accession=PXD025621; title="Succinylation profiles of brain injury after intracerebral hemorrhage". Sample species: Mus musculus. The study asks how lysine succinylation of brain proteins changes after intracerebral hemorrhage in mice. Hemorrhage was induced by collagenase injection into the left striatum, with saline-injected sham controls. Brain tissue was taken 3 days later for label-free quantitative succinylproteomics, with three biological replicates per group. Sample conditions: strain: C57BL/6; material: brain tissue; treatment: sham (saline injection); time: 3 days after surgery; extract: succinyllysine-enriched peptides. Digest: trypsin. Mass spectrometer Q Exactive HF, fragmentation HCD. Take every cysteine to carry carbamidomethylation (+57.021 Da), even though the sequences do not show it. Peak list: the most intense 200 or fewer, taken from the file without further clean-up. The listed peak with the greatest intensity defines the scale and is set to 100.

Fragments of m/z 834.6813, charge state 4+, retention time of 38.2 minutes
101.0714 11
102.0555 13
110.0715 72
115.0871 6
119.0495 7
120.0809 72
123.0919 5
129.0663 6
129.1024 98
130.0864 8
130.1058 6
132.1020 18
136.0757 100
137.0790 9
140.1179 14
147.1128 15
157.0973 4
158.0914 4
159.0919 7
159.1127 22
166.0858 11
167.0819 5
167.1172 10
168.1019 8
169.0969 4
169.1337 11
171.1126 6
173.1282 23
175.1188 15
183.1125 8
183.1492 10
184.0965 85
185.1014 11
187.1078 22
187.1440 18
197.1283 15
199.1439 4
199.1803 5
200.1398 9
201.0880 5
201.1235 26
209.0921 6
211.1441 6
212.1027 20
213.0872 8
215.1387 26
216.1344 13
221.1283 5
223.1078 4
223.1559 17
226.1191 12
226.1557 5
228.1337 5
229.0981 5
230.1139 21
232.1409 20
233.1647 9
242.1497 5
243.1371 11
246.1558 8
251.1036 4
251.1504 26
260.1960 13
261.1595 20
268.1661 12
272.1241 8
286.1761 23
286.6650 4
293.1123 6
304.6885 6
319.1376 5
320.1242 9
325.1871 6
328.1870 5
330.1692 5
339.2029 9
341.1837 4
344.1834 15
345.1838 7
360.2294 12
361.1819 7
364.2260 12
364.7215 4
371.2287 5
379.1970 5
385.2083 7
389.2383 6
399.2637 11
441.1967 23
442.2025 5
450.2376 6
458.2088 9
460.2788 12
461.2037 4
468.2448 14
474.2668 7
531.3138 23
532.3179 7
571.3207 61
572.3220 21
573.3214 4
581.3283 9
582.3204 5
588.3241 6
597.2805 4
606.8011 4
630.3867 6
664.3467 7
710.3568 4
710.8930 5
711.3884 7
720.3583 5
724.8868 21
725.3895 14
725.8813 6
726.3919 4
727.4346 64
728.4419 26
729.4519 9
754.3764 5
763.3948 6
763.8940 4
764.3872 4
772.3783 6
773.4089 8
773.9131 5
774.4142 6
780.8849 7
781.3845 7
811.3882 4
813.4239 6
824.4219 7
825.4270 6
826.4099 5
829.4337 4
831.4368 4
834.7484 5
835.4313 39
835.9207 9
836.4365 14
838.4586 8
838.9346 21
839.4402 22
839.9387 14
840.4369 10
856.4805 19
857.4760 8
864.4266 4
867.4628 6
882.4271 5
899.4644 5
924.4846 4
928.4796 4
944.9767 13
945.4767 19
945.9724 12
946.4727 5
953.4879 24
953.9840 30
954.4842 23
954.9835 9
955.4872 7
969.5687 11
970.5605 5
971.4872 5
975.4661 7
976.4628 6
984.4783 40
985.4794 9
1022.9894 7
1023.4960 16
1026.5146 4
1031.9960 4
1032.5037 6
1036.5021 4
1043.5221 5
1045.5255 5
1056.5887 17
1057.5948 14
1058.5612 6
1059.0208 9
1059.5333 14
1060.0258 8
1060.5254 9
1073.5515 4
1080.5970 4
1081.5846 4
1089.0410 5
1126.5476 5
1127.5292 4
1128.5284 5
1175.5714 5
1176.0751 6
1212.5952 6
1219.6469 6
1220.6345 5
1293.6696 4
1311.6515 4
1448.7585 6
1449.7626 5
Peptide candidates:
1. SVVLMSHLGRPDGVPMPDK(+100.02)YSLEPVAAELK (prob. 0.99)
Modified residues: succinylation on K19
Intensity explained: 41%
Cleavages seen: 23 of 29
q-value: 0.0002
Source protein: Phosphoglycerate kinase 1 (Pgk1, P09411)
Residues: 57-86
Protein's organism: Mus musculus
Measured neutral mass: 3334.696 Da
Identified fragments: 102.0555: E immonium | 110.0715: H immonium | 129.1024: y1-H2O | 130.0864: y1-NH3 | 130.1058: y1-H2O isotope | 136.0757: Y immonium | 137.0790: Y immonium isotope | 147.1128: y1 | 159.1127: a2 | 169.0969: b2-H2O | 187.1078: b2 | 242.1497: VAA internal | 260.1960: y2 | 268.1661: b3-H2O | 272.1241: DGV internal | 286.1761: b3 | 339.2029: PVAA internal | 364.2260: y7 2+ | 371.2287: y3-H2O | 385.2083: AAEL internal | 389.2383: y3 | 399.2637: b4 | 441.1967: PDK(+100.02) internal | 442.2025: PDK(+100.02) internal isotope | 460.2788: y4 | 468.2448: PVAAE internal | 531.3138: y5 | 532.3179: y5 isotope | 581.3283: PVAAEL internal | 630.3867: y6 | 720.3583: y19 3+ | 724.8868: b14 2+ | 725.3895: b14 2+ isotope | 726.3919: a7 | 727.4346: y7 | 728.4419: y7 isotope | 729.4519: y7 2nd isotope | 754.3764: b7 | 773.4089: b15 2+ | 773.9131: b15 2+ isotope | 774.4142: b15 2+ 2nd isotope | 838.4586: y8-H2O | 838.9346: b16 2+ | 839.4402: b16 2+ isotope | 839.9387: b16 2+ 2nd isotope | 840.4369: b16 2+ 3rd isotope | 856.4805: y8 | 867.4628: b8 | 924.4846: b9 | 944.9767: b18 2+ | 945.4767: b18 2+ isotope | 945.9724: b18 2+ 2nd isotope | 946.4727: b18 2+ 3rd isotope | 969.5687: y9 | 1056.5887: y10 | 1057.5948: y10 isotope | 1059.0208: b19 2+ | 1080.5970: b10 | 1175.5714: b21-NH3 2+ | 1176.0751: b21-NH3 2+ isotope | 1219.6469: y11 | 1448.7585: b14 | 1449.7626: b14 isotope